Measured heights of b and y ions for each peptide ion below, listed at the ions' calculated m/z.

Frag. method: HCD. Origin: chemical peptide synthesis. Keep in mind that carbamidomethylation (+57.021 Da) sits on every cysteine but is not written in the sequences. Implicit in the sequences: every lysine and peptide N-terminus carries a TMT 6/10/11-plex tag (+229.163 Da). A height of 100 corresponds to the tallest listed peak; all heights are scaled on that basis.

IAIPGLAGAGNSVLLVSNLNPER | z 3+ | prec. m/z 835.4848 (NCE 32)
(175.1190,14.0) [y1] (343.2543,8.0) [b1] (401.2143,58.0) [y3] (414.2914,17.0) [b2]
(515.2573,40.0) [y4] (527.3754,98.0) [b3] (627.3643,6.0) [y11(2+)] (628.3413,16.0) [y5]
(681.4497,26.0) [b5] (742.3842,28.0) [y6] (794.5338,39.0) [b6] (829.4163,100.0) [y7]
(865.5709,48.0) [b7] (922.5923,20.0) [b8] (928.4847,85.0) [y8] (993.6295,32.0) [b9]
(1041.5687,74.0) [y9] (1050.6509,21.0) [b10] (1154.6528,95.0) [y10] (1164.6938,6.0) [b11]
(1251.7258,6.0) [b12] (1253.7212,21.0) [y11] (1340.7533,14.0) [y12] (1350.7943,9.0) [b13]
(1463.8783,7.0) [b14] (1511.8176,11.0) [y14]

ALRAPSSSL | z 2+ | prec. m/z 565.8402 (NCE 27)
(132.1019,12.0) [y1] (219.1339,69.0) [y2] (301.2073,29.0) [b1] (306.1660,16.0) [y3]
(321.2184,43.0) [b4(2+)] (369.7448,12.0) [b5(2+)] (413.2608,27.0) [b6(2+)] (414.2914,16.0) [b2]
(456.7769,61.0) [b7(2+)] (490.2508,61.0) [y5] (500.2929,100.0) [b8(2+)] (561.2878,32.0) [y6]
(570.3925,28.0) [b3] (641.4296,16.0) [b4] (825.5144,11.0) [b6] (830.4730,22.0) [y8]

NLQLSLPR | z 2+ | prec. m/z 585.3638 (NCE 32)
(175.1190,1.7) [y1] (272.1717,1.4) [y2] (344.2131,1.7) [b1] (385.2558,0.3) [y3]
(457.2972,1.1) [b2] (472.2878,0.9) [y4] (585.3558,100.0) [b3] (698.4398,1.6) [b4]
(713.4304,1.1) [y6] (785.4719,3.8) [b5] (826.5145,1.7) [y7] (898.5559,2.9) [b6]